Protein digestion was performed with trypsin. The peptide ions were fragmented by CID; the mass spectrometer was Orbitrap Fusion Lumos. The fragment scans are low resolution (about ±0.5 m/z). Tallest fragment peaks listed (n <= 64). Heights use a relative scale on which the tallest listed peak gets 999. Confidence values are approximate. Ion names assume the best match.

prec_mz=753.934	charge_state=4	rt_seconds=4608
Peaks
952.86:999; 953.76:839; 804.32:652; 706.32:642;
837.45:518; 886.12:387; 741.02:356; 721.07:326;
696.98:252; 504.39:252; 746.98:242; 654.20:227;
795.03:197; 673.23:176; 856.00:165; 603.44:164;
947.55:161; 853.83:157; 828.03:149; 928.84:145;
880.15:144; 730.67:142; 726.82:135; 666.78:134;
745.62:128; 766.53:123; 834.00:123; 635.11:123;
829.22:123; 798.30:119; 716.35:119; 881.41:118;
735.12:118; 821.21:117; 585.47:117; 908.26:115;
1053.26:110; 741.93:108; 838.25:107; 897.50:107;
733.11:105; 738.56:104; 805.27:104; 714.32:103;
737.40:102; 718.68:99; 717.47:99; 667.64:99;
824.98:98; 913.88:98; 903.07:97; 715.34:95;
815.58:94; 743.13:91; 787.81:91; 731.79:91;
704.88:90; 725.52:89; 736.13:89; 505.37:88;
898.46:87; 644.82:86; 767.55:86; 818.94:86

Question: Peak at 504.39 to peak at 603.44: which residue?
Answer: The gap equals 99.05 and corresponds to valine (V), which has a residue mass of 99.07.

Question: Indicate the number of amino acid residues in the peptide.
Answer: A total of 20 residues.

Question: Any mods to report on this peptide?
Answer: Yes, a TMT 6/10/11-plex tag on the N-terminus, a TMT 6/10/11-plex tag on K9, a TMT 6/10/11-plex tag on K11 and a TMT 6/10/11-plex tag on K20.

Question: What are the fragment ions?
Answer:
y3 504.39
y3 M+1 505.37
y4 603.44
b14(3+) 706.32
y5 766.53
b16(3+) 804.32
b6 815.58
y11(2+) 821.21
b17(3+) 837.45
y19(3+) 886.12
y6 897.50

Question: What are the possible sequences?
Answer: [TMT6plex]-QGVTEAAEK[TMT6plex]TK[TMT6plex]EGVMYVGAK[TMT6plex] (very high, 99%)

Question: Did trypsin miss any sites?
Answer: The sequence shows 2: after K9 and K11.

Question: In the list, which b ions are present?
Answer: b6, b14, b16 and b17.